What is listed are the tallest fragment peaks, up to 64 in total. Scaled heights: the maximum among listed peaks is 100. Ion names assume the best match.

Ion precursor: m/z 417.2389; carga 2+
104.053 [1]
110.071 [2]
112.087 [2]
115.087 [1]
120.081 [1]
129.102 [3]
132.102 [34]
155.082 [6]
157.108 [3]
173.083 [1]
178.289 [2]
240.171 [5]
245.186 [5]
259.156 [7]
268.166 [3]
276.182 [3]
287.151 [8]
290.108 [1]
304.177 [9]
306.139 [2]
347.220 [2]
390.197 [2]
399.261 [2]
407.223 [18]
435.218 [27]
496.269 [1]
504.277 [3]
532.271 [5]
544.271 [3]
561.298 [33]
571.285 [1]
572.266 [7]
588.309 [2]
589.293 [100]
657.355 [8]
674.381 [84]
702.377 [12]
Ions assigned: {"132.102": "y1 +L", "245.186": "y2 +L", "399.261": "y4 +PG", "304.177": "b2 +RF", "435.218": "b3 +M", "532.271": "b4 +P", "589.293": "b5 +G", "702.377": "b6 +L", "287.151": "b2-NH3", "571.285": "b5-H2O", "572.266": "b5-NH3", "276.182": "a2", "407.223": "a3", "504.277": "a4", "561.298": "a5", "674.381": "a6", "155.082": "internal-PG", "268.166": "internal-PGL", "104.053": "M immonium", "112.087": "R-NH3 immonium", "120.081": "F immonium"}
Best candidate: RFMPGLL
Estimated confidence: almost certain, 99%
Mass error: +0.4 ppm
Backbone bonds with an ion: 5 of 6
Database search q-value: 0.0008
Observed mass: 832.463 Da

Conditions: Derived from Caenorhabditis elegans. Sample details: strain: syp-4::ha(ie29); gfp::cosa-1(meIs8); genotype: HA-tagged SYP-4, GFP-tagged COSA-1; material: meiotic nuclei from germline; time: young adult (48 hours after L1); medium: peptone-enriched nematode growth medium with E. coli OP50; treatment: bait: anti-HA antibody (SYP-4::HA); extract: anti-HA immunoprecipitation, in-gel digestion. The digesting enzyme was chymotrypsin.